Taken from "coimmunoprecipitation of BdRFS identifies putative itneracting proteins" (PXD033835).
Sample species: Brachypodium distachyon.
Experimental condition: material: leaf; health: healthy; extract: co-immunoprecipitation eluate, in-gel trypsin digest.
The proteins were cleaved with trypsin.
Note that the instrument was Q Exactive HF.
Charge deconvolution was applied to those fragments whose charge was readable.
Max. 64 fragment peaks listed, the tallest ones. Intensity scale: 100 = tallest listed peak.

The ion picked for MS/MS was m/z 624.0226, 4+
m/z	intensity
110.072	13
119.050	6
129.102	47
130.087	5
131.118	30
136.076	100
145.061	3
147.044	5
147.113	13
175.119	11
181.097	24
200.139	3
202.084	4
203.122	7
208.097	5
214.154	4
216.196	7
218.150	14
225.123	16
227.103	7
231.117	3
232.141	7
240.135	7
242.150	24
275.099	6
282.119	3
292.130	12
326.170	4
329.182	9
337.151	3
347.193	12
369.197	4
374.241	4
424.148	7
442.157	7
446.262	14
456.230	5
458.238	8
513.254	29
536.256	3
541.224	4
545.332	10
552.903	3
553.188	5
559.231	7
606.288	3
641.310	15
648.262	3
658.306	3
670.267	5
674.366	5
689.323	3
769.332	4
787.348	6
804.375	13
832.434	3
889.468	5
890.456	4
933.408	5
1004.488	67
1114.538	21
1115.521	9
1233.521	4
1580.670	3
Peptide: YQSGGYEKPSYGGGEEYQGSHGR (prob. 0.99)
PTMs: none
Molecular formula: C107H149N31O39
Intensity explained: 34%
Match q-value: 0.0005
Protein match: Uncharacterized protein (LOC100831623, I1GZI2)
Protein positions: 332-354
Species: Brachypodium distachyon
Interpreted peaks:
110.072	13	imm. H
119.050	6	?
129.102	47	?
130.087	5	?
131.118	30	?
136.076	100	imm. Y
145.061	3	?
147.044	5	?
147.113	13	?
175.119	11	y1
181.097	24	?
200.139	3	?
202.084	4	internal SGG
203.122	7	?
208.097	5	?
214.154	4	?
216.196	7	?
218.150	14	?
225.123	16	?
227.103	7	?
231.117	3	?
232.141	7	y2
240.135	7	?
242.150	24	?
275.099	6	b2-NH3
282.119	3	internal GSH
292.130	12	b2
326.170	4	?
329.182	9	?
337.151	3	?
347.193	12	?
369.197	4	y3
374.241	4	?
424.148	7	?
442.157	7	?
446.262	14	?
456.230	5	y4
458.238	8	?
513.254	29	y5
536.256	3	?
541.224	4	?
545.332	10	?
552.903	3	?
553.188	5	?
559.231	7	?
606.288	3	?
641.310	15	y6
648.262	3	?
658.306	3	?
670.267	5	?
674.366	5	?
689.323	3	?
769.332	4	?
787.348	6	y7-NH3
804.375	13	y7
832.434	3	?
889.468	5	?
890.456	4	?
933.408	5	y8
1004.488	67	?
1114.538	21	?
1115.521	9	?
1233.521	4	y12
1580.670	3	y15